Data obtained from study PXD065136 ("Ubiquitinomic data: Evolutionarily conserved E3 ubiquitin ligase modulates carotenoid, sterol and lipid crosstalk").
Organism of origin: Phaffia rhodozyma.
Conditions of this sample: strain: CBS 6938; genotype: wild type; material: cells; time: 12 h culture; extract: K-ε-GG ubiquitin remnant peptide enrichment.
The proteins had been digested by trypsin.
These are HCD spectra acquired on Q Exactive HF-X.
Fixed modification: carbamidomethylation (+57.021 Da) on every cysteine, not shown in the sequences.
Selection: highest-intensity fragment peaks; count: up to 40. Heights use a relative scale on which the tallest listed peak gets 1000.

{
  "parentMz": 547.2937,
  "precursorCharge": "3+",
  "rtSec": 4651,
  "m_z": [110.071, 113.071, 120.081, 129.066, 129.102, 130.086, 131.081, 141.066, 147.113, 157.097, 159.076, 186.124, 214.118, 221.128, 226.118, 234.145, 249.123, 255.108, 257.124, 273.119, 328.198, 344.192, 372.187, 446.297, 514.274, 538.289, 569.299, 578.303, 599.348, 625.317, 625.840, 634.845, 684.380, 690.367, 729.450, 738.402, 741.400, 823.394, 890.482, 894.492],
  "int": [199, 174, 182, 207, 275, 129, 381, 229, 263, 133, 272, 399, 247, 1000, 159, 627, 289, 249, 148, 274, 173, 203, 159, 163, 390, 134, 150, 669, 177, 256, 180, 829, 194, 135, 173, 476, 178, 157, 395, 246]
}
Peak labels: {"147.11": "y1 +K", "234.15": "y2 +S", "446.30": "y4 +LV", "690.37": "y6 +ED", "890.48": "y8 +SI", "514.27": "y9 2+ +H", "578.30": "y11 2+ +GA", "634.85": "y12 2+ +I", "684.38": "y13 2+ +V", "741.40": "y14 2+ +N", "159.08": "b2 +GT", "273.12": "b3 +N", "372.19": "b4 +V", "129.10": "y1-H2O", "130.09": "y1-NH3", "569.30": "y11-H2O 2+", "625.84": "y12-H2O 2+", "141.07": "b2-H2O", "255.11": "b3-H2O", "131.08": "a2", "344.19": "a4", "129.07": "int. GA", "186.12": "int. NV-CO", "214.12": "int. NV", "110.07": "imm H"}
Sequence: GTNVIGAHSIEDLVSK
Reliability: 99%
Modified residues: none | Mass error: +1.0 ppm | Source protein: 6-phosphogluconate dehydrogenase, decarboxylating (A0A0F7SL06) | Location: 48-63 | Organism: Phaffia rhodozyma | Measured neutral mass: 1638.859 Da | Residues the ladder does not order: G1-T2, G6-A7, S9-I10, E11-D12, L13-V14